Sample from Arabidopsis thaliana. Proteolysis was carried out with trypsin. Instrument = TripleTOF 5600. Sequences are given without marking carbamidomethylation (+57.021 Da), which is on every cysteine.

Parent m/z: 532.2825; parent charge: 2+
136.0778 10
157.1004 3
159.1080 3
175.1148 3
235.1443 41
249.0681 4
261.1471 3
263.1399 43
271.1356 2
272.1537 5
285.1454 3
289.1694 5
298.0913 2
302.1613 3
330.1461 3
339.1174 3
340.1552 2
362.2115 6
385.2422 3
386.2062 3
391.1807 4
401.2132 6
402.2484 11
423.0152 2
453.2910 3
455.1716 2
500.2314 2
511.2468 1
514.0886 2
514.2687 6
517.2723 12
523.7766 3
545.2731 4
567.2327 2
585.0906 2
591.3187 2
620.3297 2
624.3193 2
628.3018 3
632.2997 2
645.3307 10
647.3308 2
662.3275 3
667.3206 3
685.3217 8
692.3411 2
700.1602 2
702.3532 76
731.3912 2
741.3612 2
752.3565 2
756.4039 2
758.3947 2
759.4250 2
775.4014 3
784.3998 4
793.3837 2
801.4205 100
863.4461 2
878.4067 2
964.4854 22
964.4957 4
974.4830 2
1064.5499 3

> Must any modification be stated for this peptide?
The answer is no.

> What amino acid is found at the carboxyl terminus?
R (arginine).

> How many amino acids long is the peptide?
9 residues long.

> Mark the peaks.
{"y7": 801.4205, "y6": 702.3532, "b2": 263.1399, "a2": 235.1443, "y8": 964.4854, "y4": 517.2723, "y3": 402.2484, "imm. Y": 136.0778, "y5": 645.3307, "y6-NH3": 685.3217, "y7²⁺": 401.2132, "b3": 362.2115, "y7-NH3": 784.3998, "y5-NH3": 628.3018, "p-NH3²⁺": 523.7766, "b7": 775.4014}

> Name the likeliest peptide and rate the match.
1. VYVGQDINR (95%)
2. VYVGQDLNR (5%)
Mass alone cannot separate the I and L versions.

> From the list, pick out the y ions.
y3, y4, y5, y6, y7 and y8.

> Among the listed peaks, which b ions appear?
b2, b3 and b7.

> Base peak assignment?
That peak, m/z 801.4205, is y7: the last 7 residues (VGQDINR), charge 1+.